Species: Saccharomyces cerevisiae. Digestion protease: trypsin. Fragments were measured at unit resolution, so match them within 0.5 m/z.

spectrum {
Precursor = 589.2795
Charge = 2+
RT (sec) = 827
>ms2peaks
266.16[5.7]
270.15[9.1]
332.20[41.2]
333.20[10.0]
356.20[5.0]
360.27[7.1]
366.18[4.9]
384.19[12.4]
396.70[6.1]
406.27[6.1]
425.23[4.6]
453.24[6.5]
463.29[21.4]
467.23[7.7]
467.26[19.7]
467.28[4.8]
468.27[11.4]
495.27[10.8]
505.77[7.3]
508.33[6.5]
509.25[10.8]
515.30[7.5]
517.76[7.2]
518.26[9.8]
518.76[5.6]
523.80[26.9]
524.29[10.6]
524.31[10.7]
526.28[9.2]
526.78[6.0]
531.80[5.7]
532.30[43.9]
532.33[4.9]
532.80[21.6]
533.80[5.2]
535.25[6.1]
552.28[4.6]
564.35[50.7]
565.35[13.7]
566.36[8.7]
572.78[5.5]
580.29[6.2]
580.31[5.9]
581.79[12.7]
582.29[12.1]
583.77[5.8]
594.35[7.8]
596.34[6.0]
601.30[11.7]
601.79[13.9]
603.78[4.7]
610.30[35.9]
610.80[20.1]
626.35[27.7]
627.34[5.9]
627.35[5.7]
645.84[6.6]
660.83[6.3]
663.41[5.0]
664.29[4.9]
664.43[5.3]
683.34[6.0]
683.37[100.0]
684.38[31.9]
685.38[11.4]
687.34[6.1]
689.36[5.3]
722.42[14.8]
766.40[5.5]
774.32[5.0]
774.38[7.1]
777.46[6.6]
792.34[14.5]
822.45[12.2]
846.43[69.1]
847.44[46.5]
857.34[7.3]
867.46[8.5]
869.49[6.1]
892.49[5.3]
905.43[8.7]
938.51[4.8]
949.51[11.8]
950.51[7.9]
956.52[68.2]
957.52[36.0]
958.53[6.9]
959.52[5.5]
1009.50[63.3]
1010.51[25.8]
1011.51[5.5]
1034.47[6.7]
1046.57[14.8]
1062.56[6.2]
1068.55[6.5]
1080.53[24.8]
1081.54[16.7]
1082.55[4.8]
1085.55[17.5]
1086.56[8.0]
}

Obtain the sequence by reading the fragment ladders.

The precursor m/z of 589.2795 at charge 2+ translates to a neutral mass of 1176.544 Da.

y series read C-terminus first; origin at water plus a proton (19.018):
y? 406.27: +387.25 = a gap, left open
y? 463.29: +57.02 = G
y? 626.35: +163.06 = Y
y? 683.37: +57.02 = G
y? 846.43: +163.06 = Y
y? 1009.50: +163.07 = Y
y? 1080.53: +71.03 = A
What remains between the final y ion and the whole peptide (MH+)? 97.02 = P

b series read N-terminus first; origin at a proton (1.007):
b? 332.20: +331.19 = a gap, left open
b? 495.27: +163.07 = Y
b? 552.28: +57.01 = G

So far the sequence reads PAYYGYG[387.25 Da], with masses in place of the unread parts.

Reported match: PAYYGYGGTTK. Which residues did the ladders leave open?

387.25 = GTTK (calculated 387.212)
Whole peptide: calculated 1176.545 Da, measured 1176.544.

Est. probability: 99%
Ion assignments: b3 332.20 | y4 406.27 | y5 463.29 | a4 467.26 | b4 495.27 | a5 524.31 | b5 552.28 | y6 626.35 | y6 13C 627.34 | y7 683.37 | y7 13C 684.38 | a6 687.34 | y8 846.43 | y8 13C 847.44 | y9 1009.50 | y9 13C 1010.51 | y10-H2O 1062.56 | y10 1080.53 | y10 13C 1081.54